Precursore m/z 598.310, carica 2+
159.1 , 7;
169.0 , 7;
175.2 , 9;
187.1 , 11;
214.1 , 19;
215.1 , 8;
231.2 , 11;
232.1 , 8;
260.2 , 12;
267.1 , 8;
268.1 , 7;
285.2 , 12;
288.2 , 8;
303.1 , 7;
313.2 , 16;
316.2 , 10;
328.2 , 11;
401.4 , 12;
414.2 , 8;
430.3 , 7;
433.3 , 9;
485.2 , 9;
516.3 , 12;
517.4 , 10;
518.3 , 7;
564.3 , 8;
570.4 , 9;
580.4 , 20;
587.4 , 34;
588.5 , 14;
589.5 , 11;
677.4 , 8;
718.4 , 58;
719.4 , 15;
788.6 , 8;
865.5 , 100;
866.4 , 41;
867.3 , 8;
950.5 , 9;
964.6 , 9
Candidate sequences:
  GSSVFMADLIR [0.99]
Elemental formula: C52H86N14O16S | Theoretical neutral mass: 1194.6067 Da | Matched intensity: 64% | Cleavages seen: 8 of 10
What each peak is:
159.1 , 7 (?);
169.0 , 7 (?);
175.2 , 9 (y1+);
187.1 , 11 (?);
214.1 , 19 (b3-H2O+);
215.1 , 8 (?);
231.2 , 11 (?);
232.1 , 8 (b3+);
260.2 , 12 (?);
267.1 , 8 (?);
268.1 , 7 (?);
285.2 , 12 (y5-H2O++);
288.2 , 8 (y2+);
303.1 , 7 (a4+);
313.2 , 16 (b4-H2O+);
316.2 , 10 (?);
328.2 , 11 (?);
401.4 , 12 (y3+);
414.2 , 8 (?);
430.3 , 7 (?);
433.3 , 9 (y7++);
485.2 , 9 (?);
516.3 , 12 (y4+);
517.4 , 10 (?);
518.3 , 7 (?);
564.3 , 8 (?);
570.4 , 9 (?);
580.4 , 20 (?);
587.4 , 34 (y5+);
588.5 , 14 (y5+ 13C);
589.5 , 11 (?);
677.4 , 8 (?);
718.4 , 58 (y6+);
719.4 , 15 (y6+ 13C);
788.6 , 8 (?);
865.5 , 100 (y7+);
866.4 , 41 (y7+ 13C);
867.3 , 8 (?);
950.5 , 9 (?);
964.6 , 9 (y8+)

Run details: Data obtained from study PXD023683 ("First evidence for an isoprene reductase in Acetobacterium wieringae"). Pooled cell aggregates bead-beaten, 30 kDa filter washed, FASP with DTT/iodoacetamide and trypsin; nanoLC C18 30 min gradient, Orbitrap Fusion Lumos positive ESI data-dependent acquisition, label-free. Recorded for this sample: organism: enrichment culture (Acetobacterium wieringae and Comamonas sp.); material: cells; medium: H2/bicarbonate minimal medium; treatment: no isoprene; time: 10 days. Peptides were generated by digestion with trypsin. For these measurements the instrument was Orbitrap Fusion Lumos and fragmentation was done by HCD. Fragment m/z values are accurate only to about 0.5.